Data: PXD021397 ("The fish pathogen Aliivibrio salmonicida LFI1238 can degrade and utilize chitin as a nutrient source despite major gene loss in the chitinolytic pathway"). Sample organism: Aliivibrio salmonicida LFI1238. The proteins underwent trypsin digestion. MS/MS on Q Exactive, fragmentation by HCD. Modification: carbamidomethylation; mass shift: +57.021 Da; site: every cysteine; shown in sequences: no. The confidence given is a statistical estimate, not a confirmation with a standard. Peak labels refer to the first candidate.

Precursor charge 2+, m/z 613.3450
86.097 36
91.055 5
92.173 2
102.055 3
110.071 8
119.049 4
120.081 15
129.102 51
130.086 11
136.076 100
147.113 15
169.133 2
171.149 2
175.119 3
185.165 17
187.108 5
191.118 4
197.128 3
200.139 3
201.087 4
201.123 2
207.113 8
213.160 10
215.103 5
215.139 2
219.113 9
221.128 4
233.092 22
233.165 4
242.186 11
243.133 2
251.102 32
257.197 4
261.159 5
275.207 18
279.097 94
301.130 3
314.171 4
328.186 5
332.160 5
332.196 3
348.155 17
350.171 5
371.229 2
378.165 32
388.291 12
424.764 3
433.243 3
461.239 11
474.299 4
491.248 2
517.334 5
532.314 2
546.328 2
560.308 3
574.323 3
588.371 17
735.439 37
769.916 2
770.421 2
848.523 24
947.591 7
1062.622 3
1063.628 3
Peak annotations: 147.11 y1, 275.21 y2, 388.29 y3, 517.33 y4, 588.37 y5, 735.44 y6, 848.52 y7, 424.76 y7(2+), 947.59 y8, 474.30 y8(2+), 1062.62 y9, 279.10 b2, 378.17 b3, 491.25 b4, 129.10 y1-18, 130.09 y1-17, 257.20 y2-18, 251.10 a2, 350.17 a3, 185.17 int. VL-28, 187.11 int. DV-28, 191.12 int. FA-28, 201.09 int. AE, 213.16 int. VL, 215.10 int. DV, 215.14 int. EL-28, 219.11 int. FA, 233.17 int. LF-28, 242.19 int. LK, 243.13 int. EL, 261.16 int. LF, 314.17 int. AEL, 328.19 int. DVL, 332.20 int. LFA, 348.16 int. FAE, 371.23 int. ELK, 461.24 int. LFAE, 86.10 imm L/I, 102.06 imm E, 120.08 imm F, 136.08 imm Y, 1063.63 y9 M+1
Best candidate: YDVLFAELKK (0.99)
PTMs: none
Molecular formula: C59H92N12O16
Precursor mass error: +0.0 ppm
Explained intensity: 88%
Bond coverage: 9 of 9
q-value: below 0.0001
Order taken from the database: none